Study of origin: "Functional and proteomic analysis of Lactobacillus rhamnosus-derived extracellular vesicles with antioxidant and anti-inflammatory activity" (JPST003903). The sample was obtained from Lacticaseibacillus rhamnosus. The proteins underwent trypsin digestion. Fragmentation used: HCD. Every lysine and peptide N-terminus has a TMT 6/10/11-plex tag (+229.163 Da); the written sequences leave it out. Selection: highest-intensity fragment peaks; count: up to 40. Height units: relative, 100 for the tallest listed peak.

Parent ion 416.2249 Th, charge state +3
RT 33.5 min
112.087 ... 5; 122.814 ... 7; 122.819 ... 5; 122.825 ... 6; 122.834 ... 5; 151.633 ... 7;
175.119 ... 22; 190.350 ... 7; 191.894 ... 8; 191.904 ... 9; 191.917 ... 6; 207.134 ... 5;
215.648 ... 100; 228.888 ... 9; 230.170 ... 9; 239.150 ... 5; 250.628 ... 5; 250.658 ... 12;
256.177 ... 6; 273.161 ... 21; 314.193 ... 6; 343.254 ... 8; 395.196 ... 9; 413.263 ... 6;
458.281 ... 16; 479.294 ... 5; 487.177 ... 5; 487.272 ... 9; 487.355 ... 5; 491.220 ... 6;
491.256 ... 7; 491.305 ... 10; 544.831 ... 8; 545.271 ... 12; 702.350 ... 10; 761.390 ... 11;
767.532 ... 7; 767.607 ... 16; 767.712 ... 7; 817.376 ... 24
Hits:
* IN[Deamidated]EDDVRR, very strong
Formula: C48[13C]4H88N15[15N]O19
Theoretical neutral mass: 1245.6516 Da
Measured neutral mass: 1245.653 Da
Assigned peaks: {"112.09": "Imm-R-NH3", "175.12": "y1", "207.13": "y3-NH3++", "215.65": "y3++", "230.17": "cleaved tag", "256.18": "internal VR", "273.16": "y4++", "314.19": "y2-NH3", "343.25": "b1", "395.20": "y6++", "413.26": "y3-NH3", "458.28": "b2", "702.35": "b4", "817.38": "b5"}